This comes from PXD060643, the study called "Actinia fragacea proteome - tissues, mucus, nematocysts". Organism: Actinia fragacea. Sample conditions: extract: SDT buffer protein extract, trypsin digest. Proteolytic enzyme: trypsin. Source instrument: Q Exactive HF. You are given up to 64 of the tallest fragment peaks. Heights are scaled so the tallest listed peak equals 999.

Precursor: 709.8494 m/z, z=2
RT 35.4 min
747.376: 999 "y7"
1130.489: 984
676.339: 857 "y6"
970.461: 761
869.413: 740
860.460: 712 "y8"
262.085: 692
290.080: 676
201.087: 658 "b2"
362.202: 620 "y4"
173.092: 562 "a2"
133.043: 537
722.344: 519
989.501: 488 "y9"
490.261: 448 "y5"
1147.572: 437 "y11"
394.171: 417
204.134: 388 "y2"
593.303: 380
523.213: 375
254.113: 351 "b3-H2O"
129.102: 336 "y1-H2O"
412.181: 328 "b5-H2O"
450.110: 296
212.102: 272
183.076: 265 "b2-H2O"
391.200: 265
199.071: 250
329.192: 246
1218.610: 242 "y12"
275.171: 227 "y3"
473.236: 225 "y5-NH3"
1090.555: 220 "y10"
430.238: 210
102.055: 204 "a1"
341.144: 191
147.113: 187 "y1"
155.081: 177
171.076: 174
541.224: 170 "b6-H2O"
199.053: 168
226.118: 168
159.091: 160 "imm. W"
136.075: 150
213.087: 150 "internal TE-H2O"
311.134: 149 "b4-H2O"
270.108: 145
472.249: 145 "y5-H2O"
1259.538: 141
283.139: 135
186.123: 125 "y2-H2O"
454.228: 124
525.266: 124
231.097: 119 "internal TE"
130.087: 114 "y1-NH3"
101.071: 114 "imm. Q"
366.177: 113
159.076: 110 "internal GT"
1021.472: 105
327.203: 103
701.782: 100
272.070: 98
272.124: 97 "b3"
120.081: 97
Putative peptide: EAAGTELAWQSAGK
Probability: 0.99
Theoretical neutral mass: 1417.6838 Da
Precursor mass error: +0.3 ppm
Matched intensity: 51%
From protein: Gelsolin-like protein 1 (LOC116300248, A0A6P8IA26)
Position in protein: 32-45